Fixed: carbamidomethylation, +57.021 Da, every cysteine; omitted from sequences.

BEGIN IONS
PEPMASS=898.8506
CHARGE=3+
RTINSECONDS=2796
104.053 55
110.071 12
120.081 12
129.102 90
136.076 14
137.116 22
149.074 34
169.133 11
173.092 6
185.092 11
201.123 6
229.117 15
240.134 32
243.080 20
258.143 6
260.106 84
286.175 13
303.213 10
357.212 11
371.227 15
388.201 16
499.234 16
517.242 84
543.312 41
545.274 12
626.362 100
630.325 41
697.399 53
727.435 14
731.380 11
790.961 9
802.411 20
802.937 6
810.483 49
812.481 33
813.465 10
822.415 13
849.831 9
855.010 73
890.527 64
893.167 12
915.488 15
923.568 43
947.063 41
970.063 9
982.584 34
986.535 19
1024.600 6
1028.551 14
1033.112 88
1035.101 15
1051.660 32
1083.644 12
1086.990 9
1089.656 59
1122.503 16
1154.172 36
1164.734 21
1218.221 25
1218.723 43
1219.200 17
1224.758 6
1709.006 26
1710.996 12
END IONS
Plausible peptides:
* MQKEITALAPSTMKIKIIAPPERK | 0.99
PTMs: none; Explained intensity: 82%
Ion assignments:
104.053 imm(M)
129.102 y1-H2O
173.092 internal-TA
185.092 internal-PS
240.134 internal-KE-H2O
243.080 b2-NH3
258.143 internal-KE
260.106 b2
286.175 internal-ITA
303.213 y2
357.212 internal-TALA
371.227 internal-KEI
388.201 b3
499.234 b4-H2O
517.242 b4
545.274 internal-PSTMK
626.362 y5
630.325 b5
697.399 y6
731.380 b6
802.411 b7
810.483 y7
812.481 y22³⁺
855.010 y15²⁺
890.527 y16²⁺
893.167 p-NH3³⁺
915.488 b8
923.568 y8
947.063 y17²⁺
982.584 y18²⁺
986.535 b9
1024.600 y19-NH3²⁺
1033.112 y19²⁺
1035.101 b19²⁺
1051.660 y9
1089.656 y20²⁺
1154.172 y21²⁺
1164.734 y10
1218.221 y22²⁺
1218.723 y22²⁺ 13C
1709.006 y15

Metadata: The sample is from Homo sapiens. Sample conditions: material: cell lysate; method: SILAC, Q Exactive; silac pair: MCF-10A vs MCF-7. Digestion protease: trypsin. Method used for fragmentation: HCD.